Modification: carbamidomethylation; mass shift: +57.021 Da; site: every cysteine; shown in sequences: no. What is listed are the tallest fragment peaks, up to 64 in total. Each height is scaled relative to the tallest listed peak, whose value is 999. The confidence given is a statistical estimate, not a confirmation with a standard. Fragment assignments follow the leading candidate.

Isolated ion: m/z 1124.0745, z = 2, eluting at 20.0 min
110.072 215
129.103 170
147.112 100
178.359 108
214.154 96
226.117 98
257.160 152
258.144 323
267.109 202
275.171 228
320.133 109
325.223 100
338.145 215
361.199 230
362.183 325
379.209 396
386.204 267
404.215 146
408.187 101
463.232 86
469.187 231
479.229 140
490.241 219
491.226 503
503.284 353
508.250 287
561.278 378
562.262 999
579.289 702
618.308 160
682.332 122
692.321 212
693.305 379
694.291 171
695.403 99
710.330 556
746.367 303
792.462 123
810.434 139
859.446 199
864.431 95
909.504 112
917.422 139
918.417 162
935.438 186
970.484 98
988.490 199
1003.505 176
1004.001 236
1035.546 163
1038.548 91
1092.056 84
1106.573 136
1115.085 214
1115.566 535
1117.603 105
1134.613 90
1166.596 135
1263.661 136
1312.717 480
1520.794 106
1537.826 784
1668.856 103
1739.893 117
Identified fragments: 147.11 (y1+ +K), 275.17 (y2+ +Q), 404.22 (y3+ +E), 503.28 (y4+ +V), 618.31 (y5+ +D), 746.37 (y7+ +GA), 859.45 (y8+ +L), 988.49 (y9+ +E), 1312.72 (y12+ +PVK), 1537.83 (y14+ +PQ), 1668.86 (y15+ +M), 1739.89 (y16+ +A), 1003.51 (y18++ +HE), 379.21 (b3+ +QIH), 508.25 (b4+ +E), 579.29 (b5+ +A), 710.33 (b6+ +M), 935.44 (b8+ +PQ), 129.10 (y1-H2O+), 257.16 (y2-H2O+), 258.14 (y2-NH3+), 386.20 (y3-H2O+), 970.48 (y9-H2O+), 1520.79 (y14-NH3+), 361.20 (b3-H2O+), 362.18 (b3-NH3+), 490.24 (b4-H2O+), 491.23 (b4-NH3+), 561.28 (b5-H2O+), 562.26 (b5-NH3+), 692.32 (b6-H2O+), 693.31 (b6-NH3+), 917.42 (b8-H2O+), 918.42 (b8-NH3+), 864.43 (b16-NH3++), 214.15 (a2+), 682.33 (a6+), 1115.09 (precursor-H2O++), 1115.57 (precursor-NH3++), 226.12 (int(PQ)), 267.11 (int(HE)), 320.13 (int(HEA-H2O)), 325.22 (int(PVK)), 338.15 (int(HEA)), 469.19 (int(HEAM)), 110.07 (immonium H), 1004.00 (y18++ iso1)
ID: QIHEAMPQPVKELGADVEQK (very high)
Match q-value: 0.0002
Taxon: Vibrio cholerae
Stretches of unproven order: Q1-I2, P7-Q8, P9-K11, G14-A15

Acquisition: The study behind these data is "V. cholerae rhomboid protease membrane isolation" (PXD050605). The material is from Vibrio cholerae O1 biovar El Tor str. N16961. Sample conditions: strain: N16961; material: membrane fraction; fraction: gel band 10. Enzyme used for proteolysis: trypsin. Recorded on Orbitrap Fusion Lumos.